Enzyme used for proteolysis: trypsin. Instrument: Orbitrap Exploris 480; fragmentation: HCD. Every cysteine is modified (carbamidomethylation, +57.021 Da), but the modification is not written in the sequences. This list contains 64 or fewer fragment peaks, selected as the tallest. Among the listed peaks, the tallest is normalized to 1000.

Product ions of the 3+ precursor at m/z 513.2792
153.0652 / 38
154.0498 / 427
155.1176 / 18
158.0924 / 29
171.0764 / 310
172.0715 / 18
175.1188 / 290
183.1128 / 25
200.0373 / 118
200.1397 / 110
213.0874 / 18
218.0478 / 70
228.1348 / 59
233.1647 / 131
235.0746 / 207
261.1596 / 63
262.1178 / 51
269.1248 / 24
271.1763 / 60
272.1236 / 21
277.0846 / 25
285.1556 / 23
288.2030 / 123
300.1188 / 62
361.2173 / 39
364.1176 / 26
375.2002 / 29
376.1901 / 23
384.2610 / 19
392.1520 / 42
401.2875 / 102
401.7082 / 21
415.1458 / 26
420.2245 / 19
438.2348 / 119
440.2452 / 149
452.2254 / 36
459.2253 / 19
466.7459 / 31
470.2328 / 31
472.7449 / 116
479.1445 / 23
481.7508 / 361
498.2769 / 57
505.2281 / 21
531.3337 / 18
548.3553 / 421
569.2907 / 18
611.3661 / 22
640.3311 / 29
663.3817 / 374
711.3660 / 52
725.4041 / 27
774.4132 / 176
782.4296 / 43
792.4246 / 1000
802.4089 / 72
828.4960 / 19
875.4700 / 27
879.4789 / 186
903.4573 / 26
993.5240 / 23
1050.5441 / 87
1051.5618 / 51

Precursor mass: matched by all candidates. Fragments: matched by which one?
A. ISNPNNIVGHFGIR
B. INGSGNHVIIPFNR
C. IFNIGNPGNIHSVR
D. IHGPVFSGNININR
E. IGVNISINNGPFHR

It's C: IFNIGNPGNIHSVR. A count of matched b and y ions gives 2 for A, 3 for B, 12 for C, 1 for D and 1 for E.

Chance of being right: 0.99
Labelled peaks: 175.1188 y1, 361.2173 y3, 498.2769 y4, 611.3661 y5, 725.4041 y6, 782.4296 y7, 879.4789 y8, 440.2452 y8 2+, 993.5240 y9, 1050.5441 y10, 261.1596 b2, 375.2002 b3, 158.0924 y1-NH3, 233.1647 a2
Further peaks fit a co-eluting peptide: SM[Oxidation]EDFLIR [z=2] - 235.0746 b2, 288.2030 y2, 364.1176 b3, 401.2875 y3, 479.1445 b4, 548.3553 y4, 663.3817 y5, 792.4246 y6